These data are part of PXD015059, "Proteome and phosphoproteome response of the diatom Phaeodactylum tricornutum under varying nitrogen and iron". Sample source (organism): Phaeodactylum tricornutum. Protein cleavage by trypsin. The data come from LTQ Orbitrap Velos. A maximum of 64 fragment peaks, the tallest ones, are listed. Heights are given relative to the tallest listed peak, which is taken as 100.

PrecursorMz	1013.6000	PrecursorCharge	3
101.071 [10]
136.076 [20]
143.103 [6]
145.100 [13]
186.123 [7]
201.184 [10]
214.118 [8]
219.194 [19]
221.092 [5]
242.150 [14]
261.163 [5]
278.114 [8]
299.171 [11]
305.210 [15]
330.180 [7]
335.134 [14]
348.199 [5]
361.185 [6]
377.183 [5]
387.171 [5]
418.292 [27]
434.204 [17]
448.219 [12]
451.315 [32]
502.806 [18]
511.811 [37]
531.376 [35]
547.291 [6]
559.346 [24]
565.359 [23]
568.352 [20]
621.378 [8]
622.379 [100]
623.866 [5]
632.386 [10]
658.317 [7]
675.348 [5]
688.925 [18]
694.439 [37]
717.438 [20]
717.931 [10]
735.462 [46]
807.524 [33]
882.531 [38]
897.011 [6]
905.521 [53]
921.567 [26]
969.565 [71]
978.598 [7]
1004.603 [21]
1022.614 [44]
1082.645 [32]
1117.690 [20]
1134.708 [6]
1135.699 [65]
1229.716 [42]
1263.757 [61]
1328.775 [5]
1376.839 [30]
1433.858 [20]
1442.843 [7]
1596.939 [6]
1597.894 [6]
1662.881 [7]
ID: [iTRAQ8plex]-LLYINTIQIGYNVFLSFLGNK[iTRAQ8plex]
Estimated confidence: strong
Lower-ranked matches: nothing close
Modifications: an iTRAQ 8-plex tag on the N-terminus and an iTRAQ 8-plex tag on K21 | Monoisotopic mass: 3037.7466 Da | Share of listed intensity explained: 73% | Bond coverage: 19 of 20 | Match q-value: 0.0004 | Observed mass: 3037.778 Da | Residues the ladder does not order: Y11-N12
Interpreted peaks:
622.379: y3
969.565: y6
1135.699: b7
1263.757: b8
735.462: y4
1022.614: b6
1229.716: y8
882.531: y5
694.439: b3
531.376: b2
807.524: b4
1082.645: y7
451.315: y1
1376.839: b9
418.292: b1
921.567: b5
565.359: y2
1004.603: b6-H2O
136.076: Imm-Y
1433.858: b10
1117.690: b7-H2O
434.204: internal GYNV
305.210: tag ion
242.150: internal IQ
335.134: internal GYN
448.219: internal IGYN
299.171: internal QIG
101.071: Imm-Q
214.118: internal NV
278.114: internal YN
186.123: internal NV-CO
361.185: internal NVF
1328.775: y9
377.183: internal YNV
221.092: internal GY